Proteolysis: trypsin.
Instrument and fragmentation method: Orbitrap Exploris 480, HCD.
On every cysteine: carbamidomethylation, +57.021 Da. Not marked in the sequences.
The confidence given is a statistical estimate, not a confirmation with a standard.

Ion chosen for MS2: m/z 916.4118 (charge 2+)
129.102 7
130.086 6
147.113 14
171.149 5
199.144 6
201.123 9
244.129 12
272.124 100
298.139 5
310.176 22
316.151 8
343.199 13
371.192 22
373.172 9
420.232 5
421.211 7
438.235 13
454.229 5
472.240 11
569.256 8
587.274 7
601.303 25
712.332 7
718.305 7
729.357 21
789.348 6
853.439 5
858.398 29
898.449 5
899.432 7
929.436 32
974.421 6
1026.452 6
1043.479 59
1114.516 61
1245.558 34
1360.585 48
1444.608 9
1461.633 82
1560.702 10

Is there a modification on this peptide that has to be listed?
No, nothing to report.

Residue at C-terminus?
That is lysine (K).

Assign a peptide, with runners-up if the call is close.
GDVVTDMANAEQYQYK
Estimated probability: 99%
Also possible: none found

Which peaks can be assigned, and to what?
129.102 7 y1-H2O
130.086 6 y1-NH3
147.113 14 y1
171.149 5 internal-VV-CO
199.144 6 internal-VV
201.123 9 internal-VT
244.129 12 a3
272.124 100 b3
298.139 5 internal-VTD-H2O
310.176 22 y2
316.151 8 internal-VTD
343.199 13 a4
371.192 22 b4
373.172 9 ?
420.232 5 ?
421.211 7 y3-NH3
438.235 13 y3
454.229 5 b5-H2O
472.240 11 b5
569.256 8 b6-H2O
587.274 7 ?
601.303 25 y4
712.332 7 y5-NH3
718.305 7 b7
729.357 21 y5
789.348 6 b8
853.439 5 ?
858.398 29 y6
898.449 5 ?
899.432 7 ?
929.436 32 y7
974.421 6 b10
1026.452 6 y8-NH3
1043.479 59 y8
1114.516 61 y9
1245.558 34 y10
1360.585 48 y11
1444.608 9 y12-NH3
1461.633 82 y12
1560.702 10 y13

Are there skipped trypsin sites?
It has none.

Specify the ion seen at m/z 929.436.
At m/z 929.436 the ion is y7, which denotes the last 7 residues (AEQYQYK), charge 1+.

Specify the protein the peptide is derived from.
TonB-dependent receptor (DW712_00545, A0A414LKT0, Bacteroides intestinalis), residues 750 to 765; it is shared, with other genes numbering 1.

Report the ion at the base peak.
At m/z 272.124: b3, corresponding to the first 3 residues (GDV), charge 1+.